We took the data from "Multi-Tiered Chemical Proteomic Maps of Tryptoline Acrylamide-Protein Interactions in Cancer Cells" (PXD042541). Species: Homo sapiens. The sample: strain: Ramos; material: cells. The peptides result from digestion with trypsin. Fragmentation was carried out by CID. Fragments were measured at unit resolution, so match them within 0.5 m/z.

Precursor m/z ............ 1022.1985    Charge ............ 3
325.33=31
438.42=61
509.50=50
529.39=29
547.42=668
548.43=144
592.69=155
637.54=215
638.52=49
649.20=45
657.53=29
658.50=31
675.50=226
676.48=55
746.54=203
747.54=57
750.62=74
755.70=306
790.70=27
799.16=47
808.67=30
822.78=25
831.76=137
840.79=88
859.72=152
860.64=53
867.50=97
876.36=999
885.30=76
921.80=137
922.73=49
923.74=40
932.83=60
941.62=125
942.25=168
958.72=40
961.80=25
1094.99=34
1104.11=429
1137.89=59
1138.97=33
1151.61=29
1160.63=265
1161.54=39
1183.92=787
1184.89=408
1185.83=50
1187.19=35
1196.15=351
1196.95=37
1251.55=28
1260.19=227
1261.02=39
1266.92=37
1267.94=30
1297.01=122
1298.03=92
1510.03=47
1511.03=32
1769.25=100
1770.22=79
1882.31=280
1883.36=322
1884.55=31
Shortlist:
1. (tmtpro)-FQDLLSEENESTALPQVLAQPSTSR (99%)
Elemental formula: C126[13C]7H215N33[15N]2O47; Calculated monoisotopic mass: 3063.5685 Da; Mass error: +1.7 ppm; Protein: Serine/threonine-protein kinase Chk2 (CHEK2, O96017); Position in protein: 495-519; Order not shown by the fragments: F1-L4, S6-E7, N9-E10, S11-A13, P15-Q16, P21-R25
Ions assigned: y5-H2O = 529.39 | y5 = 547.42 | y5 isotope = 548.43 | y11++ = 592.69 | y12++ = 649.20 | y6-H2O = 657.53 | y6-NH3 = 658.50 | y6 = 675.50 | y6 isotope = 676.48 | y7 = 746.54 | y7 isotope = 747.54 | b10++ = 755.70 | b4-H2O = 790.70 | b4 = 808.67 | b12-H2O++ = 840.79 | y8 = 859.72 | y8 isotope = 860.64 | b13-H2O++ = 876.36 | b13++ = 885.30 | b5 = 921.80 | b5 isotope = 922.73 | b14-H2O++ = 932.83 | b14++ or y9-NH3 = 941.62 | y9 = 958.72 | b17-H2O++ = 1094.99 | b7 = 1137.89 | b7 isotope = 1138.97 | y11 = 1183.92 | y11 isotope = 1184.89 | b8 = 1266.92 | b8 isotope = 1267.94 | y12 = 1297.01 | y12 isotope = 1298.03 | b10 = 1510.03 | b10 isotope = 1511.03 | b13 = 1769.25 | b13 isotope = 1770.22 | b14 = 1882.31 | b14 isotope = 1883.36